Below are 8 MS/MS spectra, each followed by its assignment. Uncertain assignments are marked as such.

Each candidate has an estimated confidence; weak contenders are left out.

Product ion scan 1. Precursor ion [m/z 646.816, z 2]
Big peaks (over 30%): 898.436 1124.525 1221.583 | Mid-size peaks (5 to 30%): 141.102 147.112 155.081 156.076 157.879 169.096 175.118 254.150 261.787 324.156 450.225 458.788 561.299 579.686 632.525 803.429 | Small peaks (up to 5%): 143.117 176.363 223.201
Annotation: 141.102 -> a2, 155.081 -> internal-PG, 169.096 -> b2, 175.118 -> y1, 324.156 -> y6(2+), 898.436 -> y9, 1124.525 -> y11, 1221.583 -> y12
Candidate: APPEPGPESGQAR
Match confidence: 90%
Protein: C2 calcium-dependent domain-containing protein 4C (C2CD4C, Q8TF44) | Protein positions: 284-296 | Stretches of unproven order: P3-E4, P5-P7, E8-A12

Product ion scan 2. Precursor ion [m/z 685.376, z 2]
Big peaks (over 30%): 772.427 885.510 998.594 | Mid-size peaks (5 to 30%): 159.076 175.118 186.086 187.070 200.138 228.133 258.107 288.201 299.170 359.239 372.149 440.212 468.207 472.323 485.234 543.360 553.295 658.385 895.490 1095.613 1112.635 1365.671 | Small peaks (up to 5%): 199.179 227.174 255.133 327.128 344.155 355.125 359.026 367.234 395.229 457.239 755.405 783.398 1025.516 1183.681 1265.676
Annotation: 159.076 -> a2, 175.118 -> y1, 186.086 -> internal-AN, 187.070 -> b2, 199.179 -> internal-LL-28, 200.138 -> internal-NL-28, 227.174 -> internal-LL, 228.133 -> internal-NL, 258.107 -> b3, 288.201 -> y2, 299.170 -> internal-ANL, 344.155 -> a4, 355.125 -> b4-17, 359.239 -> y3, 372.149 -> b4, 457.239 -> a5, 468.207 -> b5-17, 472.323 -> y4, 485.234 -> b5, 543.360 -> y5, 658.385 -> y6, 755.405 -> y7-17, 772.427 -> y7, 885.510 -> y8, 998.594 -> y9, 1095.613 -> y10-17, 1112.635 -> y10, 1183.681 -> y11
Candidate: DAANLLNDALAIR
Match confidence: 99%
Protein: Kinesin light chain 1 (KLC1, Q07866) | Protein positions: 273-285 | Stretches of unproven order: D1-A2

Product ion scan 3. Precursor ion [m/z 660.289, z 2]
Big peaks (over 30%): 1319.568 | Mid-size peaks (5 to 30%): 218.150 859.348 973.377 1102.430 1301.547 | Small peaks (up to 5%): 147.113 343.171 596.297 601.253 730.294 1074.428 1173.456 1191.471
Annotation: 147.113 -> y1, 218.150 -> y2, 343.171 -> b3, 601.253 -> b5, 730.294 -> b6, 859.348 -> b7, 973.377 -> b8, 1074.428 -> y9-18, 1102.430 -> b9, 1173.456 -> b10, 1319.568 -> precursor
Candidate: RADEEEENEAK
Match confidence: 99%
Protein: Msx2-interacting protein (SPEN, Q96T58) | Protein positions: 1959-1969 | Stretches of unproven order: R1-D3

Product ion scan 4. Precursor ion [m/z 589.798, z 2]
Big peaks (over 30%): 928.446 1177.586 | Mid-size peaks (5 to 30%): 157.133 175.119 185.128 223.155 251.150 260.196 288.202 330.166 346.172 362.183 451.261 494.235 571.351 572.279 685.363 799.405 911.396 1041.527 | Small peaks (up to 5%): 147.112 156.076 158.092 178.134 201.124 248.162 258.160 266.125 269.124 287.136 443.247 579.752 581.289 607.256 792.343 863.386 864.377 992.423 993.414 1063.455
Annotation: 158.092 -> y1-17, 175.119 -> y1, 223.155 -> a2, 251.150 -> b2, 362.183 -> b3-18, 494.235 -> b4, 581.289 -> precursor-17(2+), 685.363 -> y6, 799.405 -> y7, 928.446 -> y8, 1041.527 -> y9
Candidate: HLENPPTSQR
Match confidence: 99%
Protein: Uncharacterized protein KIAA1671 (KIAA1671, Q9BY89) | Protein positions: 719-728 | Stretches of unproven order: P5-Q9

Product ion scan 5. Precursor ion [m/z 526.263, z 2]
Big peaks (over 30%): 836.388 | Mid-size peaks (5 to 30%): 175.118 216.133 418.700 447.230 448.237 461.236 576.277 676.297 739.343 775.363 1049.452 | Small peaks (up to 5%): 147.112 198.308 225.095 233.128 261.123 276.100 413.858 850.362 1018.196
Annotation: 175.118 -> y1, 216.133 -> b2, 233.128 -> internal-PY-28, 261.123 -> internal-PY, 418.700 -> y7(2+), 447.230 -> y4, 576.277 -> y5, 739.343 -> y6, 836.388 -> y7
Candidate: SKPYEGSQR
Match confidence: 99%
Protein: Dedicator of cytokinesis protein 5 (DOCK5, Q9H7D0) | Protein positions: 1824-1832 | Stretches of unproven order: S1-K2, G6-Q8

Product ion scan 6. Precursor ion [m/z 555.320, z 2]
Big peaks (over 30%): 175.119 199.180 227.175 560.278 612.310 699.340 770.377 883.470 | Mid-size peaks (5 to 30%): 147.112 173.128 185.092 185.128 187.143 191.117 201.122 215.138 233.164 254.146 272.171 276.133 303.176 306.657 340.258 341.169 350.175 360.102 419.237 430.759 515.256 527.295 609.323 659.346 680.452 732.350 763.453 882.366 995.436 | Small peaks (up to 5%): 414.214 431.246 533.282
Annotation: 175.119 -> y1, 185.092 -> internal-SP, 185.128 -> internal-LA, 199.180 -> a2, 227.175 -> b2, 306.657 -> y5(2+), 340.258 -> b3, 341.169 -> y6-18(2+), 350.175 -> y6(2+), 515.256 -> y4, 612.310 -> y5, 699.340 -> y6, 770.377 -> y7
Candidate: LLLASPPNER
Match confidence: 99%
Protein: Rho GTPase-activating protein 29 (ARHGAP29, Q52LW3) | Protein positions: 1025-1034 | Stretches of unproven order: P7-E9

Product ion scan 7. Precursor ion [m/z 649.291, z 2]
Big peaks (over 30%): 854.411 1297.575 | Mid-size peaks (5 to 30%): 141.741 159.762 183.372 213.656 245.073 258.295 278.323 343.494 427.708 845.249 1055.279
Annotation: 245.073 -> b2, 427.708 -> y8(2+), 854.411 -> y8, 1297.575 -> precursor
Candidate: EDAQPEHSASAR
Match confidence: 60%

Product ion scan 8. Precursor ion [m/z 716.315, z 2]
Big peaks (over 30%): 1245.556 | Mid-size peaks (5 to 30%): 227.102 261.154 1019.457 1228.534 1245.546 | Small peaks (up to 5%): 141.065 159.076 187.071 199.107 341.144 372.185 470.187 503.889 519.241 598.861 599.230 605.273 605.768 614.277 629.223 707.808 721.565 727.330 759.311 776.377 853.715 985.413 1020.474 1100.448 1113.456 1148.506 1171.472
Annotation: 159.076 -> a2, 187.071 -> b2, 199.107 -> internal-EP-28, 227.102 -> internal-EP, 261.154 -> y2, 341.144 -> internal-PEN, 372.185 -> y3-18, 470.187 -> internal-EPEN, 519.241 -> y4, 599.230 -> internal-PENEE, 614.277 -> y10-18(2+), 707.808 -> precursor-17(2+), 776.377 -> y6, 1019.457 -> y8, 1148.506 -> y9, 1171.472 -> b10, 1228.534 -> y10-17, 1245.556 -> y10
Candidate: GEPENEEKEENK
Match confidence: 99%
Protein: Heterochromatin protein 1-binding protein 3 (HP1BP3, Q5SSJ5) | Protein positions: 98-109 | Stretches of unproven order: G1-E2, N5-E6, E7-K8, N11-K12

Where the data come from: Sample organism: Homo sapiens. HCT116 cells, doxorubicin 1 µM and biotin 50 µM for 24 h, RIPA lysis, streptavidin bead enrichment of biotinylated proteins, on-bead trypsin digestion, label-free LC-MS/MS on Q Exactive (HCD). Digestion protease: trypsin. Instrument = Q Exactive. Where isotope peaks gave a fragment's charge, it was converted to its singly charged m/z.